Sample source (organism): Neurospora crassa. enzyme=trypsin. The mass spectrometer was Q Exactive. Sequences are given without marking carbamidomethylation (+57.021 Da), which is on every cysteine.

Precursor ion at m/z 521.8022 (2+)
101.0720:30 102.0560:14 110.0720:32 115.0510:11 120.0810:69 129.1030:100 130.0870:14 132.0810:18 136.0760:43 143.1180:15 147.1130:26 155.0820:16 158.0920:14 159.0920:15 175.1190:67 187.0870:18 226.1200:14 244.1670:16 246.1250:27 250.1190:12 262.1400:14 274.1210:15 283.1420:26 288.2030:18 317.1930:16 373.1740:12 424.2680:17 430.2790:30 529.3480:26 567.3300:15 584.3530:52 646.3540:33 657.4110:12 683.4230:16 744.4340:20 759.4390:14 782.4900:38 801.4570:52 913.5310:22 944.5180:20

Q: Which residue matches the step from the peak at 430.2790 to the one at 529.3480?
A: The interval measures 99.0690 and matches valine (V), residue mass 99.0684.

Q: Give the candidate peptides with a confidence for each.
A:
* AGLGSQVIAAR	99%

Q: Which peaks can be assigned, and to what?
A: 101.0720 (a2), 158.0920 (y1-NH3), 175.1190 (y1), 317.1930 (y3), 430.2790 (y4), 529.3480 (y5), 657.4110 (y6), 744.4340 (y7), 801.4570 (y8)

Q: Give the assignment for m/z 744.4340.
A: You are looking at y7 at m/z 744.4340, which corresponds to the last 7 residues (SQVIAAR), charge 1+.

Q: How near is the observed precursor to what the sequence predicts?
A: The calculated m/z is 521.8038, so the error is -3.1 ppm.

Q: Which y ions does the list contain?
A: y1, y3, y4, y5, y6, y7 and y8.